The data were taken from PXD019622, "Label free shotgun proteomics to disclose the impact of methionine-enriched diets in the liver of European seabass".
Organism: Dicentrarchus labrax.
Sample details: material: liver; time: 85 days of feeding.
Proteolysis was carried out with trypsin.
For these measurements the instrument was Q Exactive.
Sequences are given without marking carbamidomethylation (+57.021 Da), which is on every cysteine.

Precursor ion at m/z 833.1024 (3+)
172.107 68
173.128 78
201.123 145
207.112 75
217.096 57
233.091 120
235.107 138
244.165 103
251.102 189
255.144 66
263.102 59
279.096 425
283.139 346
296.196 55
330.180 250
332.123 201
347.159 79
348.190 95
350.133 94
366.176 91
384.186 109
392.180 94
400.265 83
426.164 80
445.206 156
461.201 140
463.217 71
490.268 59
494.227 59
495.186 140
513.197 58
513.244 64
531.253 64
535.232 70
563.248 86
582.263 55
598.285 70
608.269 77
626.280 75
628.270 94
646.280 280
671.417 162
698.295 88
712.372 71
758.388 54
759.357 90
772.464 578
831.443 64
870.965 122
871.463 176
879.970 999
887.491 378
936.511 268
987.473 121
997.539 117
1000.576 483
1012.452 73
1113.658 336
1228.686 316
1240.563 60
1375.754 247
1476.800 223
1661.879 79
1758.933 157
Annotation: y2 +PK (244.165), y3 +R (400.265), y6 +GTL (671.417), y7 +T (772.464), y8 +D (887.491), y9 +L (1000.576), y10 +I (1113.658), y11 +D (1228.686), y12 +F (1375.754), y13 +T (1476.800), y15 +GQ (1661.879), y15^2+ (831.443), y16 +P (1758.933), y16^2+ (879.970), y17^2+ +L (936.511), b2 +YD (279.096), b3 +F (426.164), b4 +S (513.197), b5 +L (626.280), y16-H2O^2+ (870.965), y16-NH3^2+ (871.463), b4-H2O (495.186), b5-H2O (608.269), a2 (251.102), a5 (598.285), int(SL-CO) (173.128), int(SL) (201.123), int(FS-CO) (207.112), int(FS-H2O) (217.096), int(FS) (235.107), int(DF) (263.102), int(PGQ) (283.139), int(FSL-H2O) (330.180), int(DFS-H2O) (332.123), int(FSL) (348.190), int(DFS) (350.133), int(PGQT) (384.186), int(DFSL) (463.217), int(PGQTF) (531.253), int(PGQTFD) (646.280)
Candidate: YDFSLLPGQTFDILDTGTLRPK
Confidence: almost certain, 99%
Chemical formula: C115H177N27O35; Precursor mass error: -1.9 ppm; Matched intensity: 80%; Protein: Cholesterol 24-hydroxylase (LOC127367917, A0A8C4HU88); Protein positions: 473-494; Taxon: Dicentrarchus labrax